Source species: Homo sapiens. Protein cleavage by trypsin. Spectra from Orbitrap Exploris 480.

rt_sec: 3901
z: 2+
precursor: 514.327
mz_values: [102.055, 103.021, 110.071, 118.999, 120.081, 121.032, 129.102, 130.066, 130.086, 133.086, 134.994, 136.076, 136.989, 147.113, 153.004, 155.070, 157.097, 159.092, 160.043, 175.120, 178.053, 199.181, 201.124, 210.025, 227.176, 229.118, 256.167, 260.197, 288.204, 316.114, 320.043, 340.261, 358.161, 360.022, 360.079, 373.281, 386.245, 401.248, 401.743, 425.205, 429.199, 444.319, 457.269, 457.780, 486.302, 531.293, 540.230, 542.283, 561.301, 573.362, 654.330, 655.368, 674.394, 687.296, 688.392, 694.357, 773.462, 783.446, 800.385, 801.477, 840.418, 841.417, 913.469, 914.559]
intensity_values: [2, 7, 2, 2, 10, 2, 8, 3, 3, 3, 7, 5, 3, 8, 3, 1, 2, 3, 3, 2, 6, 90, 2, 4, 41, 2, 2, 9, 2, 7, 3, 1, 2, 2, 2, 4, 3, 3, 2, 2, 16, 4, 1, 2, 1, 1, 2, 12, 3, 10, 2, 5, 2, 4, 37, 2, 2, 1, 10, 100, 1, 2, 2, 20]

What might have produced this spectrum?
LLIDEAILK, secure, 99%

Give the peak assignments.
102.055 imm E, 129.102 y1-H2O, 130.086 y1-NH3, 147.113 y1, 199.181 a2, 201.124 internal ID-CO, 227.176 b2, 229.118 internal ID, 260.197 y2, 316.114 internal DEA, 340.261 b3, 358.161 internal IDE, 373.281 y3, 429.199 internal IDEA, 444.319 y4, 457.780 y8 2+, 573.362 y5, 655.368 b6, 688.392 y6, 801.477 y7, 914.559 y8

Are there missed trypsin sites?
Zero missed sites.

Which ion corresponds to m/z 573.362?
The ion y5 accounts for m/z 573.362: the last 5 residues (EAILK), charge 1+.

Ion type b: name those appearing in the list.
b2, b3 and b6.